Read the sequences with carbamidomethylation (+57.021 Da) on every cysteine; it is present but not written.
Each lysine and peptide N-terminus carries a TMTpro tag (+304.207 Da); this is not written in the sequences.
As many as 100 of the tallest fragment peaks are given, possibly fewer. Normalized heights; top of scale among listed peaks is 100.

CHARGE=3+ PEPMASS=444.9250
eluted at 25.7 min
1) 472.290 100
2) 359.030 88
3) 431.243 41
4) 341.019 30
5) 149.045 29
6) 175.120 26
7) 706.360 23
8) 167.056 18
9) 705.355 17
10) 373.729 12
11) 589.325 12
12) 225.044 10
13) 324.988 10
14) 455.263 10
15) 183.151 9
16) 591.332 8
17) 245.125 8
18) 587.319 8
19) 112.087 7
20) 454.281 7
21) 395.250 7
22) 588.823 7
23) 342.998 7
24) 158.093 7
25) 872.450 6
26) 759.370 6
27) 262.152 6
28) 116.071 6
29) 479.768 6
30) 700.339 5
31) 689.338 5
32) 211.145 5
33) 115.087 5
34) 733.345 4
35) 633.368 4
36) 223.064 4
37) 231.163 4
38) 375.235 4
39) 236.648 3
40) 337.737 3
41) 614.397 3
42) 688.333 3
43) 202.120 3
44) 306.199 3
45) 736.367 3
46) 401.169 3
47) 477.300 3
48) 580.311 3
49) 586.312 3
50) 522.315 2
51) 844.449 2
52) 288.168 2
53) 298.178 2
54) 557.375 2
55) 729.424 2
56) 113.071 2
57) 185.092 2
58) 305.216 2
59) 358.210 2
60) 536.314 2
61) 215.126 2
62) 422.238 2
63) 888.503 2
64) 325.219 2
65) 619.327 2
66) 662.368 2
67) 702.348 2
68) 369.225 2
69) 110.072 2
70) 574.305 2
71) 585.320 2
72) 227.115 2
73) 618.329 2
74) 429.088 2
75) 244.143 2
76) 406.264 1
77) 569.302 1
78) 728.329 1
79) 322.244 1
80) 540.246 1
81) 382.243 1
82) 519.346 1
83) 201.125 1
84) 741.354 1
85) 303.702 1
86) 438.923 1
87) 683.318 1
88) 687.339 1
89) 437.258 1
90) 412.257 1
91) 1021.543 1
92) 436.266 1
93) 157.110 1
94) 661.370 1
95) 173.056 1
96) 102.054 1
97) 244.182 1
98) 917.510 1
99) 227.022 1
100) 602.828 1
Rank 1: RLGDDPLSR
Conf.: firm
Modified residues: only the fixed ones
Calculated monoisotopic mass: 1331.7482 Da
Precursor mass error: +3.7 ppm
Matched intensity: 45%
Cleavages seen: 8 of 8
Source protein: Eukaryotic translation initiation factor 3 subunit A (Eif3a, P23116)
Residues: 877-885
Residues whose order the peaks leave open: none
Matched peaks: 112.087 (Imm-R-NH3); 157.110 (y1-H2O); 158.093 (y1-NH3); 173.056 (int(GD)); 175.120 (y1); 183.151 (int(PL-CO)); 201.125 (int(LS)); 211.145 (int(PL)); 231.163 (b1^2); 236.648 (y4^2); 244.143 (y2-H2O); 245.125 (y2-NH3); 262.152 (y2); 298.178 (int(PLS)); 305.216 (tag ion); 358.210 (y3-NH3); 373.729 (b4^2); 375.235 (y3); 401.169 (int(LGDD)); 422.238 (b5-H2O^2); 431.243 (b5^2); 438.923 (p-H2O^3); 454.281 (y4-H2O); 455.263 (y4-NH3); 472.290 (y4); 479.768 (b6^2); 536.314 (b7^2); 557.375 (b2-NH3); 569.302 (y5-H2O); 587.319 (y5); 614.397 (b3-NH3); 702.348 (y6); 729.424 (b4-NH3); 741.354 (y7-H2O); 759.370 (y7); 844.449 (b5-NH3); 872.450 (y8)

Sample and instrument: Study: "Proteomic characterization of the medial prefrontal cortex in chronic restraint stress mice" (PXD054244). Source organism: Mus musculus. The sample: material: medial prefrontal cortex. Digestion of the proteins employed trypsin. The mass spectrometer was Orbitrap Fusion Lumos.